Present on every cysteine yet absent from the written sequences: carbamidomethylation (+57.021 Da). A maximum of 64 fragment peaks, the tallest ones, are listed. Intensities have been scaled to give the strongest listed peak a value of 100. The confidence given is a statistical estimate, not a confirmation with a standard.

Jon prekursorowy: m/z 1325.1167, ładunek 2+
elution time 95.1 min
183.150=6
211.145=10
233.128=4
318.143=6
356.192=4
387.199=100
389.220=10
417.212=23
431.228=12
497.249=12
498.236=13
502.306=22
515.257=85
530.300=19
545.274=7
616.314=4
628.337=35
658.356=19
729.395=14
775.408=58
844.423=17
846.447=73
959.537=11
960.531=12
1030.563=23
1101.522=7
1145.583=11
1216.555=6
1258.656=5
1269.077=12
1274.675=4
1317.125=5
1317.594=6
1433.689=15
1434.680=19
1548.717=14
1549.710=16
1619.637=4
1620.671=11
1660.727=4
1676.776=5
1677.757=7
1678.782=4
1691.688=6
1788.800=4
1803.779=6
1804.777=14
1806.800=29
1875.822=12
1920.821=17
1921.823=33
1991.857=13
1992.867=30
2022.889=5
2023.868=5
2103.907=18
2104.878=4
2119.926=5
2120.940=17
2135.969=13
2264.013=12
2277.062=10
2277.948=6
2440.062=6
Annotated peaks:
* 387.199 = y3
* 515.257 = y4
* 846.447 = y7
* 775.408 = y6
* 628.337 = y5
* 1921.823 = y16 13C
* 1992.867 = y17 13C
* 1030.563 = y9
* 417.212 = int. PYGV
* 502.306 = a5
* 1434.680 = y12 13C
* 658.356 = b6
* 530.300 = b5
* 1920.821 = y16
* 844.423 = b8
* 1549.710 = y13 13C
* 1433.689 = y12
* 729.395 = b7
* 1548.717 = y13
* 1991.857 = y17
* 498.236 = y4-NH3
* 431.228 = b4
* 497.249 = y4-H2O
* 1145.583 = y10
* 959.537 = y8
* 389.220 = int. FIQ
* 211.145 = b2
* 1101.522 = b10
* 545.274 = int. PYGVQ
* 1216.555 = b11
* 183.150 = a2
* 318.143 = int. PYG
* 1803.779 = b16
* 1676.776 = y14
* 2119.926 = y18
* 1619.637 = b14
* 1788.800 = y15-NH3
* 356.192 = b3-H2O
Peptide: LPYGVQADEQDCQDAIAFIQPDR - 99%
PTMs: only the fixed ones
Elemental formula: C114H173N31O40S
Mass error: +0.4 ppm
Intensity explained: 77%
Backbone bonds with an ion: 17 of 22
Species: Escherichia coli
Order not shown by the fragments: L1-P2, Y3-G4, C12-Q13, P21-R23

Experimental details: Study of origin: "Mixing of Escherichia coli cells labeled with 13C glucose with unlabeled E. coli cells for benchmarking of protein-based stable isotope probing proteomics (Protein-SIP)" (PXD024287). Organism(s): Escherichia coli. Sample conditions: strain: K-12; material: cell pellet; medium: M9 minimal medium with glucose. Enzymatic digestion was performed using trypsin. Tandem mass spectra were obtained on Q Exactive Plus by means of HCD fragmentation.